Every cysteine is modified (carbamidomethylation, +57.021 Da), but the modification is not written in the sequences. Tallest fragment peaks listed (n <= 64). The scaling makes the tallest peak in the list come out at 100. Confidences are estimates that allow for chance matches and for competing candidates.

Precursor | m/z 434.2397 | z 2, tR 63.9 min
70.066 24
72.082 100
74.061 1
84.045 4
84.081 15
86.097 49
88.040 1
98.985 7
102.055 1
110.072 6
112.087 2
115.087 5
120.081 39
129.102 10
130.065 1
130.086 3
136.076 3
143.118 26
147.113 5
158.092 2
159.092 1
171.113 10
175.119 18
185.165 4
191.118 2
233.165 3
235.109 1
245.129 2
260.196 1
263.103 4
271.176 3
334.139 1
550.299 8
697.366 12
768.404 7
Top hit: VAFDFIR (prob. 0.95)
Chemical formula: C42H62N10O10 | Theoretical neutral mass: 866.4650 Da | Precursor error: -0.2 ppm | Matched intensity: 74% | Backbone bonds with an ion: 4 of 6 | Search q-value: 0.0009 | Residues whose order the peaks leave open: D4-I6
Fragment assignments: 72.082 (immonium V), 86.097 (immonium L/I), 88.040 (immonium D), 112.087 (immonium R-NH3), 120.081 (immonium F), 143.118 (a2), 158.092 (y1-NH3), 171.113 (b2), 175.119 (y1), 235.109 (FD-CO internal), 263.103 (FD internal), 271.176 (y2-NH3), 334.139 (AFD internal), 550.299 (y4), 697.366 (y5), 768.404 (y6)

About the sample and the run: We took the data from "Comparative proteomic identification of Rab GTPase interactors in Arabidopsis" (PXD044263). This sample is of Arabidopsis thaliana origin. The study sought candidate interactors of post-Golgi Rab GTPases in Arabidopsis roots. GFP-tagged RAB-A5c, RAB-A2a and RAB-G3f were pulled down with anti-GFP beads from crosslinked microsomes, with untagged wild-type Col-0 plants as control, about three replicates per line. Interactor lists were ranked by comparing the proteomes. Experimental condition: strain: Col-0; material: roots; treatment: naphthyl acetic acid; dose: 5 µM; time: 3 days after treatment (17 days growth); medium: 0.3x Murashige and Skoog, 1% sucrose, liquid; extract: anti-GFP co-immunoprecipitation of crosslinked microsomes. Proteins were subjected to digestion with trypsin. The spectra were recorded on Q Exactive.